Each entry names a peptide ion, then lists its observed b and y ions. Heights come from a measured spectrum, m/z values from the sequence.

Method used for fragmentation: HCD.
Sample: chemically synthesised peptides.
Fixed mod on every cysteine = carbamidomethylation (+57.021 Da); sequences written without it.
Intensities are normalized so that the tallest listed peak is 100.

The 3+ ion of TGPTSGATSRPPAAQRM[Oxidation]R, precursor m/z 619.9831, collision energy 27
- 159.0764 (9) b2
- 256.1292 (7) b3
- 357.1768 (9) b4
- 444.2089 (9) b5
- 471.7505 (8) y8++
- 549.8011 (9) y9++
- 593.3171 (30) y10++
- 643.8409 (29) y11++
- 679.3595 (12) y12++
- 707.8702 (100) y13++
- 751.3862 (83) y14++
- 801.9101 (33) y15++
- 842.4152 (8) b17++
- 850.4365 (13) y16++

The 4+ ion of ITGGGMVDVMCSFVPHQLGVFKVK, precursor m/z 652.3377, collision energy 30
- 147.1128 (12) y1
- 215.1390 (23) b2
- 246.1812 (11) y2
- 374.2762 (3) y3
- 517.2439 (14) b6
- 521.3446 (8) y4
- 528.3217 (14) y9++
- 549.3010 (9) y14+++
- 576.8480 (96) y10++
- 592.9811 (7) y15+++
- 616.3123 (10) b7
- 626.3823 (19) y11++
- 677.4344 (11) y6
- 699.9164 (21) y12++
- 731.3392 (68) b8
- 743.4324 (51) y13++
- 790.5186 (11) y7
- 823.4478 (100) y14++
- 830.4077 (39) b9
- 888.9680 (47) y15++
- 918.5771 (13) y8
- 938.5023 (14) y16++
- 961.4482 (4) b10
- 996.0157 (21) y17++
- 1045.5499 (5) y18++
- 1055.6360 (9) y9
- 1152.6888 (75) y10
- 1251.7572 (3) y11

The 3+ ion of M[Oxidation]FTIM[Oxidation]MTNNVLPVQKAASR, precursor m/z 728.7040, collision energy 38
- 175.1190 (19) y1
- 262.1510 (2) y2
- 295.1111 (31) b2
- 333.1881 (3) y3
- 396.1588 (11) b3
- 404.2252 (9) y4
- 428.7536 (7) y8++
- 485.2956 (2) y9++
- 532.3202 (10) y5
- 660.3787 (12) y6
- 759.4471 (3) y7
- 856.4999 (100) y8
- 969.5840 (37) y9
- 1068.6523 (7) y10
- 1182.6953 (3) y11
- 1296.7383 (5) y12

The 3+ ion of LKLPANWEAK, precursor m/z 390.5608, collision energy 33
- 147.1128 (78) y1
- 218.1499 (100) y2
- 226.6652 (1) b4++
- 242.1863 (55) b2
- 267.1396 (2) y4++
- 347.1925 (32) y3
- 355.2704 (43) b3
- 408.2060 (19) y7++
- 452.3231 (9) b4
- 464.7480 (2) y8++
- 523.3602 (15) b5
- 533.2719 (52) y4
- 637.4032 (2) b6
- 647.3148 (29) y5
- 718.3519 (10) y6
- 815.4046 (22) y7
- 928.4887 (2) y8

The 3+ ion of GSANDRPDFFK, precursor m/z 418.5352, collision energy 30
- 145.0608 (30) b2
- 147.1128 (56) y1
- 294.1812 (23) y2
- 327.1683 (2) y5++
- 405.2189 (22) y6++
- 441.2496 (24) y3
- 462.7323 (19) y7++
- 519.7538 (95) y8++
- 555.2723 (100) y9++
- 556.2766 (9) y4
- 598.7884 (6) y10++
- 653.3293 (12) y5
- 809.4304 (3) y6
- 924.4574 (3) y7
- 1038.5004 (1) y8

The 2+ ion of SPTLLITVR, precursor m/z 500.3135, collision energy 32
- 175.1190 (11) y1
- 185.0921 (26) b2
- 244.6632 (1) y4++
- 274.1874 (4) y2
- 286.1397 (19) b3
- 301.2052 (1) y5++
- 357.7473 (1) y6++
- 375.2350 (26) y3
- 399.2238 (9) b4
- 408.2711 (1) y7++
- 456.7975 (23) y8++
- 488.3191 (70) y4
- 512.3079 (5) b5
- 601.4032 (100) y5
- 625.3920 (1) b6
- 714.4872 (51) y6
- 815.5349 (58) y7
- 825.5081 (4) b8
- 912.5877 (2) y8